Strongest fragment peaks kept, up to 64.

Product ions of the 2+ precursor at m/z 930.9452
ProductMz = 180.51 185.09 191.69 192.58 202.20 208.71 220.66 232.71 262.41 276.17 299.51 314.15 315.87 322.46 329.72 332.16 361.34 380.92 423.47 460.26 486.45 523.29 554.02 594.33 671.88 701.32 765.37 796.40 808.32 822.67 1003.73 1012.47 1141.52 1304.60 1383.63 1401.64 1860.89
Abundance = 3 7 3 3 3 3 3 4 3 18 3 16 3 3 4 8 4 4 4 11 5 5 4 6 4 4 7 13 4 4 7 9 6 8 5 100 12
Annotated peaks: 185.09 is b2+, 276.17 is int FK, 314.15 is b3-H2O+, 332.16 is b3+, 460.26 is b4+, 523.29 is y5+, 594.33 is y6+, 701.32 is y13++, 765.37 is y14++, 796.40 is y8+, 1012.47 is y10+, 1141.52 is y11+, 1304.60 is y12+, 1383.63 is y13-H2O+, 1401.64 is y13+, 1860.89 is p+
Matches: {"PSFKPYETDAMAGGYVK": 0.99}
Mods: none; Monoisotopic mass: 1859.8764 Da; Error: -0.3 ppm; Cleavages seen: 9 of 16; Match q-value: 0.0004; Organism: Saccharomyces cerevisiae; Observed mass: 1859.876 Da; Peptide ends: one end was not made by the enzyme; Residues whose order the peaks leave open: P1-S2, T8-D9, A10-M11, G13-K17

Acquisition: The sample derives from Saccharomyces cerevisiae. Strep-Tactin affinity pull-down eluates reduced (TCEP), alkylated (IAA), S-trap tryptic digestion, OASIS desalting; nano-LC C18 (50 cm) 90 min gradient, data-dependent HCD on Orbitrap Fusion Lumos. Conditions of this sample: material: affinity pull-down eluate. Digest: trypsin. The measurements were made on Orbitrap Fusion Lumos. Charge deconvolution was applied to those fragments whose charge was readable.